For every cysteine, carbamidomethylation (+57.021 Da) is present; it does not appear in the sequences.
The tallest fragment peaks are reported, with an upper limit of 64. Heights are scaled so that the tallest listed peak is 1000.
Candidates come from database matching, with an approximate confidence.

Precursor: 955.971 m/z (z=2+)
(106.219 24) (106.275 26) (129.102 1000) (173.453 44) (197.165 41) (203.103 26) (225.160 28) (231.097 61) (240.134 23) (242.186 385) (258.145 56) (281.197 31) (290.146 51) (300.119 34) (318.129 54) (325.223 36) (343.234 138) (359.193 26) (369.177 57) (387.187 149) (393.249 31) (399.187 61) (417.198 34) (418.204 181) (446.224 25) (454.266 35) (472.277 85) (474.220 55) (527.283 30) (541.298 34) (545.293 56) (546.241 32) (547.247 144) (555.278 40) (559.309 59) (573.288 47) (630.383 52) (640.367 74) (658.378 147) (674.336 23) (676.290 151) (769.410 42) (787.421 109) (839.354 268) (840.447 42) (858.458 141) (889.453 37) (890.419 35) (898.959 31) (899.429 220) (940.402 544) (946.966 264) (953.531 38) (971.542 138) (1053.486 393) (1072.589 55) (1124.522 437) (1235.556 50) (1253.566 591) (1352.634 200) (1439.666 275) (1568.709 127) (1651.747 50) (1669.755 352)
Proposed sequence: IKTESVEALTYEEQRD
Match confidence: 99%
Intensity explained: 79%
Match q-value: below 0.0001
Protein: Bactofilin domain-containing protein (SMUL_2252, A0AA86AMF5)
Position in protein: 115-130
Organism: Sulfurospirillum multivorans
Residues whose order the peaks leave open: none
Peak identities: internal TE-CO 203.103, b2-NH3 225.160, internal TE 231.097, b2 242.186, y2 290.146, internal TES-H2O 300.119, internal TES 318.129, b3-H2O 325.223, b3 343.234, internal KTE 359.193, internal SVEA 387.187, internal TESV 417.198, y3 418.204, internal KTES 446.224, b4-H2O 454.266, b4 472.277, b5-H2O 541.298, y4 547.247, b5 559.309, a6 630.383, b6-H2O 640.367, b6 658.378, b12-NH3++ 674.336, y5 676.290, b7-H2O 769.410, b7 787.421, y6 839.354, b8-H2O 840.447, b8 858.458, b15++ 889.453, y15-H2O++ 890.419, y15++ 899.429, y7 940.402, parent-H2O++ 946.966, b9-H2O 953.531, b9 971.542, y8 1053.486, b10 1072.589, y9 1124.522, y10-H2O 1235.556, y10 1253.566, y11 1352.634, y12 1439.666, y13 1568.709, y14-H2O 1651.747, y14 1669.755

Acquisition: Species in the dataset: Sulfurospirillum multivorans and Sulfurospirillum cavolei NBRC 109482. Sample conditions: material: cells; extract: crude extract, short SDS gel cleanup. Digestion enzyme: trypsin. Note that the data were acquired on Orbitrap Fusion with HCD fragmentation.